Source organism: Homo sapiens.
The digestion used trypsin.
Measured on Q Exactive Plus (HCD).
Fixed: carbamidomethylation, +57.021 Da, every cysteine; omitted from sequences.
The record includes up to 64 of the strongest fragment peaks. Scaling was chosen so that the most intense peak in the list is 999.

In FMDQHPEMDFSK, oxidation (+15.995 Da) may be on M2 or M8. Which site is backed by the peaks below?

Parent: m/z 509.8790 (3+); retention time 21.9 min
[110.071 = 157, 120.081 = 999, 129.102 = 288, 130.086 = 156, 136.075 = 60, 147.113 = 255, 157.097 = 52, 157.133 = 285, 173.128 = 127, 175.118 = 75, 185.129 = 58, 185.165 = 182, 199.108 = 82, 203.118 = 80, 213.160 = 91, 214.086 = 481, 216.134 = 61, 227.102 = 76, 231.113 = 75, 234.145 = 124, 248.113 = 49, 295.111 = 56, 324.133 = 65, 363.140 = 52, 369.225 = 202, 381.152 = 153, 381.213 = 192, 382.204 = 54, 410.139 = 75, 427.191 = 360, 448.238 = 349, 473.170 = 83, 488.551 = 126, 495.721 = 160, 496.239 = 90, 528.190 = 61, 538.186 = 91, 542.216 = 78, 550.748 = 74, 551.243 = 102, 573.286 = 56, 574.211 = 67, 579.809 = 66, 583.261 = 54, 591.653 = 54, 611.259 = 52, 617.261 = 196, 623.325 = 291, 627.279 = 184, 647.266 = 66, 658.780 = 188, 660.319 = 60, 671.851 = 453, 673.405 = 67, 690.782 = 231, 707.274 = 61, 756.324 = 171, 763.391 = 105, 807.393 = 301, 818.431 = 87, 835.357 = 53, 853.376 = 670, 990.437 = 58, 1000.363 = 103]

Looking at y_7^2 at 427.191, y_10^2 at 617.261 and y_7 at 853.376, the match is with M2, not with M8. Modified at M2: FM[Oxidation]DQHPEMDFSK.

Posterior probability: 99%
Peak labels: {"110.071": "imm(H)", "120.081": "imm(F)", "129.102": "y_1-18", "130.086": "y_1-17", "147.113": "y_1", "199.108": "internal PE-28", "216.134": "y_2-18", "227.102": "internal PE", "231.113": "b_2-64", "234.145": "y_2", "295.111": "b_2", "381.152": "internal DQH", "381.213": "y_3", "410.139": "b_3", "427.191": "y_7^2", "473.170": "internal PEMD", "495.721": "y_8^2", "496.239": "y_4", "528.190": "internal M[Oxidation]DQH", "550.748": "y_9-18^2", "574.211": "b_9^2", "611.259": "b_5-64", "617.261": "y_10^2", "627.279": "y_5", "658.780": "y_11-64^2", "690.782": "y_11^2", "707.274": "internal PEMDFS", "756.324": "y_6", "835.357": "y_7-18", "853.376": "y_7", "990.437": "y_8"}